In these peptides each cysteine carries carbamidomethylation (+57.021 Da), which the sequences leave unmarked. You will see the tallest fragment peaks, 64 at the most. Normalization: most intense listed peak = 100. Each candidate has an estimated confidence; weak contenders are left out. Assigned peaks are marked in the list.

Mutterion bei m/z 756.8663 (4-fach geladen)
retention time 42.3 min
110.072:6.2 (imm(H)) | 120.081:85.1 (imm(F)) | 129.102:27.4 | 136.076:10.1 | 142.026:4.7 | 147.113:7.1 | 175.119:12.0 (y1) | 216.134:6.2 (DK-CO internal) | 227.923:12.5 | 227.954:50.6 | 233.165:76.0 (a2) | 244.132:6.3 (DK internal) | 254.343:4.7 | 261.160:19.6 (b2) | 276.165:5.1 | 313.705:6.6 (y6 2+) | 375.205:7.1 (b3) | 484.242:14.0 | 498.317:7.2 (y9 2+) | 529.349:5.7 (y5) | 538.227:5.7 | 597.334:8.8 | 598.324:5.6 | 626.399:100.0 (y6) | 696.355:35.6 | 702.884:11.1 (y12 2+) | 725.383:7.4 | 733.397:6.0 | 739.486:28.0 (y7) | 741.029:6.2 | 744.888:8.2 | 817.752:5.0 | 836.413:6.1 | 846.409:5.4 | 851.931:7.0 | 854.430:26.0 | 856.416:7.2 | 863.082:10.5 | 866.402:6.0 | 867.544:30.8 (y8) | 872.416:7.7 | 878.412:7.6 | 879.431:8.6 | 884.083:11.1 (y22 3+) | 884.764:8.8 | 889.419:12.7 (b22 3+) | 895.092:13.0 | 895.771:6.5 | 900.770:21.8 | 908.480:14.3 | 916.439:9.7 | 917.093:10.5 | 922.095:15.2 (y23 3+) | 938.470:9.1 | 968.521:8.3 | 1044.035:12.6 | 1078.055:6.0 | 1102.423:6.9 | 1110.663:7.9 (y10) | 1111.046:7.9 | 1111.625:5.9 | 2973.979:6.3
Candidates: {"FLNNSTEHQCM(ox)LEFM(ox)DKQLPGIIAR": "90%"}
Mods: oxidation on M11 and oxidation on M15 | Chemical formula: C130H206N36O41S3 | Backbone bonds with an ion: 11 of 24 | Protein match: Histamine N-methyltransferase (Hnmt, A0AAX6RA49) | Order not fixed by the main ion series: F1-L2, N4-E13, F14-M15, G21-I22, I23-A24

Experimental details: Organisms in this study: Mus musculus and Heterocephalus glaber. Experimental condition: extract: in-gel tryptic digest. Proteins were cut into peptides with trypsin. Which instrument and fragmentation? Orbitrap Exploris 480 and HCD.